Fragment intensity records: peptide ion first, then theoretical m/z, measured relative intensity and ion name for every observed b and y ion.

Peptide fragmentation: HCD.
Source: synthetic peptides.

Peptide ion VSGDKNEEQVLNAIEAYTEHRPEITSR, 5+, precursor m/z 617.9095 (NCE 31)
175.119:4 "y1"
187.108:20 "b2"
244.129:1 "b3"
262.151:1 "y2"
301.151:1 "b6^2"
332.518:1 "y8^3"
351.693:1 "y6^2"
359.156:1 "b4"
363.199:1 "y3"
365.672:1 "b7^2"
409.214:2 "y10^3"
429.743:2 "y7^2"
430.193:4 "b8^2"
463.569:3 "y11^3"
476.283:3 "y4"
487.248:6 "y12^3"
487.251:6 "b5"
494.223:24 "b9^2"
498.273:19 "y8^2"
530.262:8 "y13^3"
543.757:9 "b10^2"
562.794:7 "y9^2"
567.957:9 "y14^3"
591.636:8 "y15^3"
600.299:7 "b11^2"
601.294:3 "b6"
605.325:1 "y5"
613.318:22 "y10^2"
629.650:13 "y16^3"
657.320:5 "b12^2"
667.345:10 "y17^3"
692.839:13 "b13^2"
694.849:32 "y11^2"
700.367:4 "y18^3"
702.378:5 "y6"
730.368:50 "y12^2"
794.889:100 "y13^2"
795.387:88 "b21^3"
813.902:1 "b15^2"
851.431:36 "y14^2"
859.379:6 "b8"
886.950:18 "y15^2"
943.971:30 "y16^2"
987.438:15 "b9"
1000.513:10 "y17^2"
1050.048:2 "y18^2"
1086.506:4 "b10"
1199.590:1 "b11"

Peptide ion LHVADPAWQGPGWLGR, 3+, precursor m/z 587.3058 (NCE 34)
175.119:53 "y1"
232.140:16 "y2"
251.150:44 "b2"
343.193:19 "y6^2"
345.224:20 "y3"
350.219:25 "b3"
371.703:5 "y7^2"
421.256:15 "b4"
531.304:9 "y4"
536.283:46 "b5"
538.270:8 "b10^2"
588.325:28 "y5"
633.336:14 "b6"
685.378:56 "y6"
704.373:77 "b7"
742.399:100 "y7"
870.458:29 "y8"
890.452:13 "b8"

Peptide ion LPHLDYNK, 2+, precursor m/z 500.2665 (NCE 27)
147.113:7 "y1"
211.144:6 "b2"
261.156:3 "y2"
348.203:5 "b3"
395.198:100 "y6^2"
424.219:6 "y3"
443.725:59 "y7^2"
461.287:2 "b4"
539.246:7 "y4"
576.314:4 "b5"
652.330:14 "y5"
739.377:2 "b6"
789.389:21 "y6"
853.420:3 "b7"
886.442:7 "y7"

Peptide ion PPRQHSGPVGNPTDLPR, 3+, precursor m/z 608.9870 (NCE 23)
175.119:4 "y1"
272.172:3 "y2"
308.669:3 "b5^2"
349.695:23 "y6^2"
352.185:14 "b6^2"
380.696:18 "b7^2"
385.256:57 "y3"
406.717:4 "y7^2"
429.222:6 "b8^2"
478.757:44 "b9^2"
507.267:32 "b10^2"
533.288:20 "y10^2"
561.799:13 "y11^2"
564.289:100 "b11^2"
601.330:5 "y5"
605.315:19 "y12^2"
616.331:20 "b5"
698.383:77 "y6"
720.853:93 "b14^2"
760.385:12 "b7"
777.395:11 "b15^2"
812.426:18 "y7"
864.450:20 "y16^2"
869.448:27 "y8"
1122.590:5 "y11"

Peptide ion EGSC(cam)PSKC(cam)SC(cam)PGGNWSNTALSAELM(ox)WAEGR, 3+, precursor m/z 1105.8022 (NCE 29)
175.119:9 "y1"
232.140:29 "y2"
361.183:24 "y3"
432.220:30 "y4"
434.134:13 "b4"
439.713:2 "y7^2"
618.299:34 "y5"
639.811:4 "y11^2"
739.776:14 "b14^2"
746.314:8 "b7"
765.335:29 "y6"
832.816:17 "b15^2"
876.332:5 "b16^2"
878.419:32 "y7"
906.344:6 "b8"
933.354:4 "b17^2"
983.877:12 "b18^2"
993.376:18 "b9"
1007.461:29 "y8"
1019.396:10 "b19^2"
1078.499:45 "y9"
1082.000:28 "y20^2"
1153.407:47 "b10"
1165.531:100 "y10"
1278.615:54 "y11"
1307.481:4 "b12"
1349.652:26 "y12"
1364.503:5 "b13"
1441.636:10 "y26^2"
1442.593:9 "b26^2"
1450.699:14 "y13"
1478.546:11 "b14"
1564.742:12 "y14"
1651.774:14 "y15"

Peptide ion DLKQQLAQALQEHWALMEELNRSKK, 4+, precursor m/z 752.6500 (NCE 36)
147.113:70 "y1"
229.118:30 "b2"
243.140:9 "b4^2"
249.161:3 "y6^3"
275.208:6 "y2"
357.213:8 "b3"
362.240:4 "y3"
373.238:4 "y6^2"
399.229:5 "b7^2"
463.259:6 "b8^2"
485.272:20 "b4"
498.777:5 "b9^2"
502.280:6 "y8^2"
547.956:4 "y13^3"
567.800:6 "y9^2"
613.330:19 "b5"
624.342:14 "y10^2"
632.384:14 "y5"
659.861:13 "y11^2"
671.351:13 "y16^3"
695.030:7 "y17^3"
726.414:10 "b6"
745.468:12 "y6"
752.901:100 "y12^2"
761.395:6 "y19^3"
797.452:11 "b7"
821.430:18 "y13^2"
874.510:13 "y7"
884.462:8 "y22^3"
885.951:15 "y14^2"
937.500:6 "b16^2"
1003.553:15 "y8"
1006.523:22 "y16^2"
1042.041:20 "y17^2"
1106.071:9 "y18^2"
1134.594:8 "y9"
1141.589:10 "y19^2"
1247.678:8 "y10"
1318.715:9 "y11"